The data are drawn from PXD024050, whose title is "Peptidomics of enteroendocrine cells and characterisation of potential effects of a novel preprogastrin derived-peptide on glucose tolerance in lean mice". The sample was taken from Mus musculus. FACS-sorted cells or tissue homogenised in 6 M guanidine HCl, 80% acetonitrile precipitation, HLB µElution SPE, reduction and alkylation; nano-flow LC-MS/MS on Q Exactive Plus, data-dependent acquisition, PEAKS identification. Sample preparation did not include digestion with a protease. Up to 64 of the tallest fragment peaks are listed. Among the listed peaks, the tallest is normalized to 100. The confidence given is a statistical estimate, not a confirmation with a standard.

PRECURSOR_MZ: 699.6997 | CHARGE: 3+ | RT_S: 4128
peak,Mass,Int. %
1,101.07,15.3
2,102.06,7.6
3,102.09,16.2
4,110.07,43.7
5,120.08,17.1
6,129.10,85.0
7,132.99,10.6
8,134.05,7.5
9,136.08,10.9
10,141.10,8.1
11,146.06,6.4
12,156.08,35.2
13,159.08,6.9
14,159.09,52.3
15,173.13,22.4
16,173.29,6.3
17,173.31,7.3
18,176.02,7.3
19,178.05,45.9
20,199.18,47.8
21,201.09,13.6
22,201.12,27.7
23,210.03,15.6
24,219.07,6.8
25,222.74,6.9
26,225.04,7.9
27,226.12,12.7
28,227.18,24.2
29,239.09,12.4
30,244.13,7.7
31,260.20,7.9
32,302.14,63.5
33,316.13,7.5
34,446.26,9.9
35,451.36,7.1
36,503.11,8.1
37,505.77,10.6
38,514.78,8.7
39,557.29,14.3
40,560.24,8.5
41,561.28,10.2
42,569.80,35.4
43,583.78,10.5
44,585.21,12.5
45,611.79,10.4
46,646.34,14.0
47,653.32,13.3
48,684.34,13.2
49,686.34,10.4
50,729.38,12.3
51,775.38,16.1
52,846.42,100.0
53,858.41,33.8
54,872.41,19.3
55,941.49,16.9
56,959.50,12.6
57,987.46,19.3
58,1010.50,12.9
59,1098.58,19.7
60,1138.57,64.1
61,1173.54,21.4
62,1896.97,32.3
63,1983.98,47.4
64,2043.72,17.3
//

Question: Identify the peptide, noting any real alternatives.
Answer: LSAERPLNEQIAEAEADKI [very strong]

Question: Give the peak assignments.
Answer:
ion	m/z
y(2)	260.20
y(4)	446.26
y(6)	646.34
y(7)	775.38
y(8)	846.42
y(9)	959.50
y(17)	1896.97
y(18)	1983.98
b(2)	201.12
b(9)²⁺	505.77
b(10)	1138.57
b(10)²⁺	569.80
y(5)-H2O	557.29
y(9)-H2O	941.49
b(10)-NH3²⁺	561.28
a(2)	173.13
Q immonium	101.07
E immonium	102.06
Likely co-fragmented peptide: ILWEEVKEAPAD, 2+, precursor 700.36. Ions: y(1) 134.05, b(2) 227.18, y(3) 302.14, y(9) 987.46, b(9) 1098.58, y(10) 1173.54